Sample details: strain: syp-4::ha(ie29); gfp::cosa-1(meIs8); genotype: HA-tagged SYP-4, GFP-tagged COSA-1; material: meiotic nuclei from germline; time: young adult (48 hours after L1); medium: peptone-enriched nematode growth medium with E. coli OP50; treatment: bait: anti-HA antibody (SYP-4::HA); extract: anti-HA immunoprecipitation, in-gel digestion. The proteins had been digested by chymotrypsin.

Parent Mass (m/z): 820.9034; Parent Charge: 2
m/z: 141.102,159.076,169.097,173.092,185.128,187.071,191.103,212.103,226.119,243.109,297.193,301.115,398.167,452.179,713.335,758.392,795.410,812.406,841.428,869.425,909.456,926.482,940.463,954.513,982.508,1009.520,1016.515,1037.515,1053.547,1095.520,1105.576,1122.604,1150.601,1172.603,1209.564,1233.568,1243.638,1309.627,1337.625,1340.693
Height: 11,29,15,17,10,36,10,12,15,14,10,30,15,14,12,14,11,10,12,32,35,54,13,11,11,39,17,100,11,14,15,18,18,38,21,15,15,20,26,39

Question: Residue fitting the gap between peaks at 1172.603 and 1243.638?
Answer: The separation is 71.035, consistent with alanine (A) at residue mass 71.037.

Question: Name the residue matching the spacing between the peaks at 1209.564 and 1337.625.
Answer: The gap amounts to 128.061; the matching residue is glutamine (Q) at residue mass 128.059.

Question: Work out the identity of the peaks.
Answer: 191.10 [y_2 +AT], 1016.52 [y_9], 1172.60 [y_11 +GV], 1243.64 [y_12 +A], 1340.69 [y_13 +P], 187.07 [b_2 +DA], 301.12 [b_3 +N], 398.17 [b_4 +P], 1095.52 [b_11], 1209.56 [b_12 +N], 1337.63 [b_13 +Q], 173.09 [y_2-H2O], 452.18 [b_5-NH3], 159.08 [a_2], 1309.63 [a_13], 226.12 [internal PAG]

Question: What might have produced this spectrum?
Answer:
* DANPAGVERGQNQIAT, probability 99%

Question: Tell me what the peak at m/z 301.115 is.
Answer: The m/z 301.115 peak is b_3, meaning the first 3 residues (DAN), charge 1+.

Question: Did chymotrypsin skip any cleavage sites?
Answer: Zero.

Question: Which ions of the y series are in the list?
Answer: y2, y9, y11, y12 and y13.

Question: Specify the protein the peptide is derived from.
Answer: Trifunctional enzyme subunit alpha, mitochondrial (ech-1.2, Q9GYT0), residues 408 to 423.